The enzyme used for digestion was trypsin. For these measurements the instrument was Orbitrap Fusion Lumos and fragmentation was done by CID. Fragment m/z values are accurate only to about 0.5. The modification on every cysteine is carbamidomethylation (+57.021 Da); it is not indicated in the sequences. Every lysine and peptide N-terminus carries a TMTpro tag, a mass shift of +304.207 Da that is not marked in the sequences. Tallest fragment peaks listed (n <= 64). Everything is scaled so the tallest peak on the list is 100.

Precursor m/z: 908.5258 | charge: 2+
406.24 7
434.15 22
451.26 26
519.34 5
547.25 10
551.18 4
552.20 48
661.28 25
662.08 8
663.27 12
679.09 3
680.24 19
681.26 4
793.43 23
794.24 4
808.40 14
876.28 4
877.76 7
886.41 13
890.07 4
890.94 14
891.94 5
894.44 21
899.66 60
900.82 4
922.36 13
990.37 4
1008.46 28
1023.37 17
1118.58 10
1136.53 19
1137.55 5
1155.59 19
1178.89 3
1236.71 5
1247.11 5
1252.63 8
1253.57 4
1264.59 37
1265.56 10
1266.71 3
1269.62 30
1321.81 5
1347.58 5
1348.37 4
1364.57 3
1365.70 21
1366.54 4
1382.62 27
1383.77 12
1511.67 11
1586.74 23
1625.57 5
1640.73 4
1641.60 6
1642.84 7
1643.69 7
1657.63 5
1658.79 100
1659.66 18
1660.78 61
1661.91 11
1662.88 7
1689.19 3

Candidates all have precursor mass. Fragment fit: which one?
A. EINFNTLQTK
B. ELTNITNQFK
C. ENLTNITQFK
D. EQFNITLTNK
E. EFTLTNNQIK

A, EINFNTLQTK. Totals of matched b and y ions: 18 for A, 6 for B, 7 for C, 4 for D and 5 for E.

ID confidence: 0.99
Peak labels: 406.24 = a1 | 434.15 = b1 | 451.26 = y1 | 519.34 = a2 | 547.25 = b2 | 552.20 = y2 | 661.28 = b3 | 662.08 = b3 isotope | 663.27 = y3-NH3 | 680.24 = y3 | 681.26 = y3 isotope | 793.43 = y4 | 794.24 = y4 isotope | 808.40 = b4 | 894.44 = y5 | 899.66 = p-H2O 2+ | 922.36 = b5 | 1008.46 = y6 | 1023.37 = b6 | 1118.58 = b7-H2O | 1136.53 = b7 | 1155.59 = y7 | 1252.63 = y8-NH3 | 1253.57 = y8-NH3 isotope | 1264.59 = b8 | 1265.56 = b8 isotope | 1269.62 = y8 | 1347.58 = b9-H2O | 1365.70 = b9 or y9-NH3 | 1382.62 = y9 | 1383.77 = y9 isotope